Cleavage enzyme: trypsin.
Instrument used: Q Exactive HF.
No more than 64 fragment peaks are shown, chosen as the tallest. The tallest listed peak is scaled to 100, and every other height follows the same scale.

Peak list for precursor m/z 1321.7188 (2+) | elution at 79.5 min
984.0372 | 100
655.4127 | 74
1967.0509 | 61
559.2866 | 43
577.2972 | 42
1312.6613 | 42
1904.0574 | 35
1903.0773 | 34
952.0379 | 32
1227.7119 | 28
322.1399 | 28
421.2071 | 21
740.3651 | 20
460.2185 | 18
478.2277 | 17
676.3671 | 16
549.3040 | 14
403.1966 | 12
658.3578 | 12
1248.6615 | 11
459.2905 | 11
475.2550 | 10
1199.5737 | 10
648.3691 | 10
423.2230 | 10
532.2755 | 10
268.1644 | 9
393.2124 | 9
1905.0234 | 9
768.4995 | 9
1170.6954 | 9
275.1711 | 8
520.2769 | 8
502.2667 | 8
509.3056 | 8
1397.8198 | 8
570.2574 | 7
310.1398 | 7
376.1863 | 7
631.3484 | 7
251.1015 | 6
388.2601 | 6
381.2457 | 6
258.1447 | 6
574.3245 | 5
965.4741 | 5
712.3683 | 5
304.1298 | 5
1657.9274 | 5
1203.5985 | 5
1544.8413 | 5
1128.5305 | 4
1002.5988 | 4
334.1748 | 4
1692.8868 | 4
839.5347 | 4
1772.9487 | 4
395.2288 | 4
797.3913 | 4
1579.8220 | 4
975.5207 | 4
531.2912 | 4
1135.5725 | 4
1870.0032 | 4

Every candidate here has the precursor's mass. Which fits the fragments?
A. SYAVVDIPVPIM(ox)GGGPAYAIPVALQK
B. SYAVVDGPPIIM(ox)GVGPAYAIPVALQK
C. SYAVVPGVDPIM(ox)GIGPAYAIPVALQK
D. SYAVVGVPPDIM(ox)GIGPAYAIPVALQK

Candidate D: SYAVVGVPPDIM(ox)GIGPAYAIPVALQK.

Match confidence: secure
Interpreted peaks:
b2	251.1015
y2-17	258.1447
internal-IGP	268.1644
y2	275.1711
b3-18	304.1298
internal-PPD	310.1398
b3	322.1399
internal-YAV	334.1748
y3	388.2601
a4	393.2124
b4-18	403.1966
b4	421.2071
internal-PPDI	423.2230
y4	459.2905
b5-18	502.2667
internal-PVALQ	509.3056
b5	520.2769
a6	549.3040
b6-18	559.2866
internal-PPDIM(ox)	570.2574
b6	577.2972
a7	648.3691
y6	655.4127
b7-18	658.3578
b7	676.3671
y7	768.4995
y8	839.5347
y19-64^2	952.0379
y19-17^2	975.5207
y19^2	984.0372
y9	1002.5988
y11	1170.6954
y12	1227.7119
y14	1397.8198
y15	1544.8413
y16	1657.9274
y17	1772.9487
y18	1870.0032
y19-64	1903.0773
y19	1967.0509